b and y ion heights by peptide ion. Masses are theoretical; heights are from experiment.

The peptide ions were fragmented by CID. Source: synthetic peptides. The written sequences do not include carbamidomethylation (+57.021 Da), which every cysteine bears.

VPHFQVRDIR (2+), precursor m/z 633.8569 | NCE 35
197.128 1 b2
288.203 624 y2
305.161 1 b5^2+
334.187 3 b3
403.230 11 y3
467.267 6 y7^2+
481.256 3 b4
490.259 4 b8^2+
535.796 85 y8^2+
546.801 5 b9^2+
559.331 14 y4
584.323 36 y9^2+
609.314 6 b5
658.399 4 y5
708.383 4 b6
786.458 5 y6
864.484 18 b7
933.526 11 y7
979.511 999 b8
1070.585 4 y8
1092.595 27 b9

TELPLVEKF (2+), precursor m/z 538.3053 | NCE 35
166.086 28 y1
231.098 576 b2
261.650 1 y4^2+
294.181 108 y2
318.192 1 y5^2+
344.182 291 b3
366.718 35 y6^2+
423.224 257 y3
423.260 257 y7^2+
441.234 19 b4
455.766 37 b8^2+
487.781 2 y8^2+
522.292 61 y4
554.318 22 b5
635.376 38 y5
653.387 110 b6
732.429 999 y6
782.429 134 b7
845.513 537 y7
910.524 68 b8
974.556 7 y8

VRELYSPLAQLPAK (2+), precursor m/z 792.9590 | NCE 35
256.177 17 b2
315.203 445 y3
385.219 27 b3
423.229 24 b7^2+
428.287 116 y4
479.771 11 b8^2+
498.303 39 b4
515.290 44 b9^2+
544.311 4 y10^2+
556.345 51 y5
579.319 51 b10^2+
600.853 1 y11^2+
627.382 80 y6
635.861 74 b11^2+
661.367 140 b5
665.374 5 y12^2+
684.388 20 b12^2+
719.906 14 b13^2+
740.466 14 y7
743.425 17 y13^2+
748.399 198 b6
837.519 146 y8
845.452 11 b7
924.551 106 y9
958.536 145 b8
1029.573 190 b9
1087.615 58 y10
1157.631 357 b10
1200.699 31 y11
1270.715 999 b11
1329.741 45 y12
1367.768 2 b12
1438.805 61 b13

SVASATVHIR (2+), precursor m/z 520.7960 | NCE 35
175.119 279 y1
187.108 147 b2
258.145 74 b3
288.203 128 y2
313.193 46 y5^2+
345.177 45 b4
348.711 108 y6^2+
377.198 3 b8^2+
392.227 233 y7^2+
416.214 69 b5
425.262 253 y3
427.746 999 y8^2+
433.740 53 b9^2+
477.280 202 y9^2+
517.262 4 b6
524.330 34 y4
616.330 46 b7
625.378 483 y5
696.415 297 y6
753.389 125 b8
783.447 250 y7
854.484 397 y8
866.473 133 b9

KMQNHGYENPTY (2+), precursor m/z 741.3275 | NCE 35
260.143 14 b2
283.129 37 y2
380.182 303 y3
388.201 9 b3
430.198 2 b7^2+
494.225 78 y4
502.244 14 b4
547.731 5 y9^2+
551.740 108 b9^2+
600.267 248 b10^2+
611.760 13 y10^2+
623.267 26 y5
639.303 123 b5
650.791 999 b11^2+
677.280 30 y11^2+
696.325 63 b6
786.330 21 y6
843.352 75 y7
859.388 88 b7
980.411 60 y8
988.431 229 b8
1094.454 42 y9
1102.474 650 b9
1199.526 5 b10
1222.512 23 y10
1300.574 4 b11
1353.553 29 y11

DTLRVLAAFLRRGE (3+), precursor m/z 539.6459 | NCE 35
181.095 4 y3^2+
205.082 30 y2
217.082 129 b2
243.637 22 b4^2+
259.146 17 y4^2+
315.688 140 y5^2+
330.166 37 b3
349.713 67 b6^2+
361.183 208 y3
385.232 108 b7^2+
389.222 112 y6^2+
420.751 75 b8^2+
424.741 324 y7^2+
460.259 267 y8^2+
486.267 647 b4
494.285 80 b9^2+
516.801 568 y9^2+
517.284 435 y4
566.335 999 y10^2+
585.336 340 b5
628.877 317 b11^2+
630.368 39 y5
644.386 59 y11^2+
698.420 356 b6
700.928 52 y12^2+
706.928 49 b12^2+
735.439 104 b13^2+
751.452 31 y13^2+
769.457 547 b7
777.437 13 y6
840.494 724 b8
848.474 11 y7
919.511 12 y8
987.562 194 b9
1100.646 16 b10
1256.747 3 b11

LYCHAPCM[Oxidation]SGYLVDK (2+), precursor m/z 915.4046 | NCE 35
262.140 10 y2
277.155 14 b2
361.208 37 y3
391.208 20 y7^2+
437.185 173 b3
474.292 30 y4
525.204 172 b8^2+
574.244 95 b4
593.268 111 y10^2+
597.230 32 b10^2+
628.786 32 y11^2+
637.356 143 y5
645.281 590 b5
694.377 89 y6
697.316 110 y12^2+
735.304 62 b12^2+
742.334 8 b6
777.331 184 y13^2+
781.409 64 y7
842.352 95 b14^2+
858.863 36 y14^2+
928.444 18 y8
1049.400 30 b8
1088.475 16 y9
1136.432 15 b9
1185.528 999 y10
1193.454 75 b10
1256.565 258 y11
1356.517 66 b11
1393.624 62 y12
1469.601 74 b12
1553.655 10 y13
1568.669 89 b13
1683.696 64 b14

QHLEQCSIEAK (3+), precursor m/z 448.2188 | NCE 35
147.113 38 y1
174.100 7 y3^2+
190.108 3 b3^2+
218.150 228 y2
230.642 20 y4^2+
254.629 66 b4^2+
266.125 28 b2
274.158 55 y5^2+
318.659 673 b5^2+
347.193 280 y3
354.173 225 y6^2+
379.209 100 b3
398.674 635 b6^2+
418.203 417 y7^2+
442.190 821 b7^2+
460.277 568 y4
482.724 55 y8^2+
498.732 94 b8^2+
508.251 211 b4
539.266 51 y9^2+
547.309 999 y5
563.253 405 b9^2+
636.310 221 b5
707.339 527 y6
796.341 31 b6
835.398 20 y7
883.373 26 b7